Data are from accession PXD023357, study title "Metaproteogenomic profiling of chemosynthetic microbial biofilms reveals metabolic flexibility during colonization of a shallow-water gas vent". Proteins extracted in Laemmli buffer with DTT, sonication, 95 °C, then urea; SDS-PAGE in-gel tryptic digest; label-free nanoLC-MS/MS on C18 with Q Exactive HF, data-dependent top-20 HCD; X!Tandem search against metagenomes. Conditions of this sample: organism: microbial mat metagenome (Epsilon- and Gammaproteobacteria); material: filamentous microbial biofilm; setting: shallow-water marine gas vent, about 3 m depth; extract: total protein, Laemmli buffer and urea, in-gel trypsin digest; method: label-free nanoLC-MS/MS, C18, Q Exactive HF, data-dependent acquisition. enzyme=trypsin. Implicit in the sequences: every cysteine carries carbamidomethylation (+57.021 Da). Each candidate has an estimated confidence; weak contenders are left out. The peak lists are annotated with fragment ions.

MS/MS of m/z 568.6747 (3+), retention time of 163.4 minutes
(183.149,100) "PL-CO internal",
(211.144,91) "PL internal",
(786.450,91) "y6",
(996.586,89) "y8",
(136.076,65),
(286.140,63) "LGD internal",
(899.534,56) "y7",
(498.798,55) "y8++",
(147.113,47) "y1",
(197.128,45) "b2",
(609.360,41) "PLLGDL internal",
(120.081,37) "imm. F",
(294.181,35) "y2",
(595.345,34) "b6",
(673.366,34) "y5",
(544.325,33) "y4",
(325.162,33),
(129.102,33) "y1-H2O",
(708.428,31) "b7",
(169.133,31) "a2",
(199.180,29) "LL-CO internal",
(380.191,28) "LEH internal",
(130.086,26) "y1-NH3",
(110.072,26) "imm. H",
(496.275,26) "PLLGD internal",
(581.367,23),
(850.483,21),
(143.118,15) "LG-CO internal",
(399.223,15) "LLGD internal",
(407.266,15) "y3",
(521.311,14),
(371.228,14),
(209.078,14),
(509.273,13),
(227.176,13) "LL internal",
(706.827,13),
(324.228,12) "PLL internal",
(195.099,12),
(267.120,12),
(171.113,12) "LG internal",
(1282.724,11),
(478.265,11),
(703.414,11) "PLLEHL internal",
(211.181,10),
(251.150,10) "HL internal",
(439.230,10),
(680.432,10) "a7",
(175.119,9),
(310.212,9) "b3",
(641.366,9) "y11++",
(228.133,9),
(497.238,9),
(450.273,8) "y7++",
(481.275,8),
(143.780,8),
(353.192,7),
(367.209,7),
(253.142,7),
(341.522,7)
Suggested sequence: VPLLGDLPLLEHLFK (99%)
PTMs: none
Elemental formula: C83H134N18O20
Calculated mass: 1703.0022 Da
Backbone bonds with an ion: 12 of 14